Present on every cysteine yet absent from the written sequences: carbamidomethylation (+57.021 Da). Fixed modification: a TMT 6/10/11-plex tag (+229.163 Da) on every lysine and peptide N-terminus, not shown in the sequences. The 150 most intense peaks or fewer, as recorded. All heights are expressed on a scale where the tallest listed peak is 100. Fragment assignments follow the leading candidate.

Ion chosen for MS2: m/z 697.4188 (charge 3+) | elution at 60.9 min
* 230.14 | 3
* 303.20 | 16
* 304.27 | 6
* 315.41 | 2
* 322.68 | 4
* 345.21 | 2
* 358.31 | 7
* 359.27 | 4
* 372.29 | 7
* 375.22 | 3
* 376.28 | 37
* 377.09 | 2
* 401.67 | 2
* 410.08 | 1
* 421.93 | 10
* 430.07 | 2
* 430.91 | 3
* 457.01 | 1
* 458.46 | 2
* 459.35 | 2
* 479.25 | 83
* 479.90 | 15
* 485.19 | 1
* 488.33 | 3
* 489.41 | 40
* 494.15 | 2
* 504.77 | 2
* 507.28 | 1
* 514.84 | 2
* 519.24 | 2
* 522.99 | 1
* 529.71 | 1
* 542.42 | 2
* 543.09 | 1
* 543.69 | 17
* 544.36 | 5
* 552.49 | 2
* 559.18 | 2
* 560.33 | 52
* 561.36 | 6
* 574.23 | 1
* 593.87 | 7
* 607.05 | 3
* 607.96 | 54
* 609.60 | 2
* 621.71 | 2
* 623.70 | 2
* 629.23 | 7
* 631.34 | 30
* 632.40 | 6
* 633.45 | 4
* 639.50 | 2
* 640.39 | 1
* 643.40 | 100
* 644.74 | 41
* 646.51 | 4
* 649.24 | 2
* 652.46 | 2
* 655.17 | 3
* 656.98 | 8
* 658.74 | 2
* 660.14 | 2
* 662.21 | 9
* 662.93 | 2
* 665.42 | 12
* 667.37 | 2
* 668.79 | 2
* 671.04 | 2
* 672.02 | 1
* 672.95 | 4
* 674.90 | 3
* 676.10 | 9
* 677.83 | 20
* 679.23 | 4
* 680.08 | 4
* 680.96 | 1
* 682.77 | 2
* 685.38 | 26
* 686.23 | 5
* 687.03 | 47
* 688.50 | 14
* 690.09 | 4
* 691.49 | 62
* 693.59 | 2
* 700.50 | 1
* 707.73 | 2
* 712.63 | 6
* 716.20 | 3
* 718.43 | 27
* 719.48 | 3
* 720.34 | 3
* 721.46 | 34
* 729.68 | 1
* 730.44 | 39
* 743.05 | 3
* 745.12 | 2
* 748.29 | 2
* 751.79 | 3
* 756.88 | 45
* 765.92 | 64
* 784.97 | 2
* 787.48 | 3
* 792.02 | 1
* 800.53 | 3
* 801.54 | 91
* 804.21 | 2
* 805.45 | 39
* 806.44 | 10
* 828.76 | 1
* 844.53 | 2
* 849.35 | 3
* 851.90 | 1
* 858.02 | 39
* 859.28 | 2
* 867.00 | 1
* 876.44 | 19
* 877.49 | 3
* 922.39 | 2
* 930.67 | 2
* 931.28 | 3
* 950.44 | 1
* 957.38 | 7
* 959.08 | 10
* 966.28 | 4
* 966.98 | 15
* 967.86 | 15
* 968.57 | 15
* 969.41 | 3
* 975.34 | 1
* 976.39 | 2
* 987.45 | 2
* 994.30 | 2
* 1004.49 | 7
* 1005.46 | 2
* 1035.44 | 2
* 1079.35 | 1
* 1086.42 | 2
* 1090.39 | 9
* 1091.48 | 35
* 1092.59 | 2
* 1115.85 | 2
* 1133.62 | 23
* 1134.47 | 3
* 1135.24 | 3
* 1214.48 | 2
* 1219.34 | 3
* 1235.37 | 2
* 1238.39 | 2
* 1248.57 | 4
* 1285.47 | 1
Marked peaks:
* 376.28 = y1 +K
* 489.41 = y2 +L
* 560.33 = y3 +A
* 631.34 = y4 +A
* 718.43 = y5 +S
* 805.45 = y6 +S
* 876.44 = y7 +A
* 1004.49 = y8 +Q
* 1133.62 = y9 +E
* 1248.57 = y10 +D
* 322.68 = b2(2+) +KG
* 421.93 = b4(2+) +VV
* 479.25 = b5(2+) +D
* 543.69 = b6(2+) +E
* 607.96 = b7(2+) +Q
* 643.40 = b8(2+) +A
* 687.03 = b9(2+) +S
* 730.44 = b10(2+) +S
* 765.92 = b11(2+) +A
* 801.54 = b12(2+) +A
* 858.02 = b13(2+) +L
* 787.48 = y6-H2O
* 665.42 = y11-H2O(2+)
* 677.83 = b9-H2O(2+)
* 721.46 = b10-H2O(2+)
* 756.88 = b11-H2O(2+)
* 691.49 = parent-H2O(3+)
* 377.09 = y1+i
* 561.36 = y3+i
* 632.40 = y4+i
* 719.48 = y5+i
* 806.44 = y6+i
* 877.49 = y7+i
* 1005.46 = y8+i
* 1134.47 = y9+i
Candidates: {"KGVVDEQASSAALK": "secure"}
Modifications: only the fixed ones; Calculated monoisotopic mass: 2089.2352 Da; Bonds covered: 11 of 13; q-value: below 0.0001; Protein: Protein phosphatase 1 regulatory subunit 21 (Ppp1r21, Q3TDD9); Protein positions: 29-42; Precursor neutral mass: 2089.235 Da

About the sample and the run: Organism(s): Mus musculus. Digestion enzyme: trypsin. Peptide fragmentation: CID. Expect fragment mass errors of up to 0.5 m/z.